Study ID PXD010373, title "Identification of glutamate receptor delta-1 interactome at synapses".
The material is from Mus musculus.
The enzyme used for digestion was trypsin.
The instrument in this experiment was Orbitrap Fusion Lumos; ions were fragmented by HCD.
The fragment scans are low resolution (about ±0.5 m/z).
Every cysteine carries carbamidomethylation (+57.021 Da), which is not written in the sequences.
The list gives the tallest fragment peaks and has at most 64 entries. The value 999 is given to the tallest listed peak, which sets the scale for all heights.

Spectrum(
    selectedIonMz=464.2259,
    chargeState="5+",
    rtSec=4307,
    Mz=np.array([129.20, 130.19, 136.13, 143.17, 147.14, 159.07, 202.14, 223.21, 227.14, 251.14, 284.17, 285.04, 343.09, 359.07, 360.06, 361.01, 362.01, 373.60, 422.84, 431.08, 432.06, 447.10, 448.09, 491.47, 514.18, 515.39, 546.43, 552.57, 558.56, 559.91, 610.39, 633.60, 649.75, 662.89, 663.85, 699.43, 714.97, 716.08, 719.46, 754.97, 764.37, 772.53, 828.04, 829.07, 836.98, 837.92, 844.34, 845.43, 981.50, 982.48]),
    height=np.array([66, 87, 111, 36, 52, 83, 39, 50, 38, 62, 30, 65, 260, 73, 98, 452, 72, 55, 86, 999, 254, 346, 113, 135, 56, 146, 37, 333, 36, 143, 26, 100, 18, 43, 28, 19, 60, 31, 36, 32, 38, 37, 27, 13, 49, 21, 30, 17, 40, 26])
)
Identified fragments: 147.14 is y1 | 844.34 is y7 | 981.50 is y8 | 491.47 is y8^2 | 559.91 is y9^2 | 633.60 is y10^2 | 714.97 is y11^2 | 772.53 is y12^2 | 515.39 is y12^3 | 836.98 is y13^2 | 202.14 is b2 | 129.20 is y1-18 | 130.19 is y1-17 | 514.18 is b5-18 | 360.06 is a3 | 447.10 is a4 | 422.84 is y10^3 or y7^2 | 136.13 is immonium Y | 159.07 is immonium W | 845.43 is y7 isotope | 982.48 is y8 isotope
Sequence: NSWSGIEDYFHHLDRELAK, probability 0.99
PTMs: none; Formula: C104H149N29O32; Calculated monoisotopic mass: 2316.0923 Da; Mass error: +0.3 ppm; Bonds covered: 9 of 18; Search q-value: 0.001; Taxon: Mus musculus; Observed mass: 2316.093 Da